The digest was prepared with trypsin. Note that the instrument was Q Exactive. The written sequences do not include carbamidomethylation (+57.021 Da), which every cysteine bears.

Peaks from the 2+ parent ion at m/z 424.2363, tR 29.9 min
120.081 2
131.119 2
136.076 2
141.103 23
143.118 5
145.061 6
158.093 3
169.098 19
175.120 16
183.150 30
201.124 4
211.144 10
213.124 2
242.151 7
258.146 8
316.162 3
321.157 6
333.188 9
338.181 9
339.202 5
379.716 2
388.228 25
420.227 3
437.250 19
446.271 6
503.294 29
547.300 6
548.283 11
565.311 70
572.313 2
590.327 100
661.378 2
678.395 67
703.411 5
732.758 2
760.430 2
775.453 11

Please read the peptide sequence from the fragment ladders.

Neutral mass 846.458 Da (precursor m/z 424.2363, 2+).

y series, C-terminal end first, starting from the mass of water plus a proton (19.018):
y1 175.120: +156.102 = R
y3 333.188: +158.068 = perhaps A + S, or G + T (order unknown)
y4 446.271: +113.083 = L/I
y5 503.294: +57.023 = G
y6 590.327: +87.033 = S
y7 703.411: +113.084 = L/I
y8 760.430: +57.019 = G
Step from the last y ion to MH+: 87.04 = S

b ions: N-terminus first, starting mass one proton (1.007):
b2 145.061: +144.054 = perhaps G + S (order unknown)
b3 258.146: +113.085 = L/I

The steps fix SGLSGL[158.068 Da]R, where a mass stands for residues that they leave open. L stands for leucine or isoleucine, which have the same mass.

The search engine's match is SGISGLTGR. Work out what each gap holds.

TG weighs 158.069, for the gap of 158.068.
Calculated mass 846.456 Da; observed 846.458 Da.

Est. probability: 0.99
Fragment assignments: 145.06: b2; 158.09: y1-NH3; 175.12: y1; 258.15: b3; 316.16: y3-NH3; 333.19: y3; 446.27: y4; 503.29: y5; 572.31: y6-H2O; 590.33: y6; 703.41: y7; 760.43: y8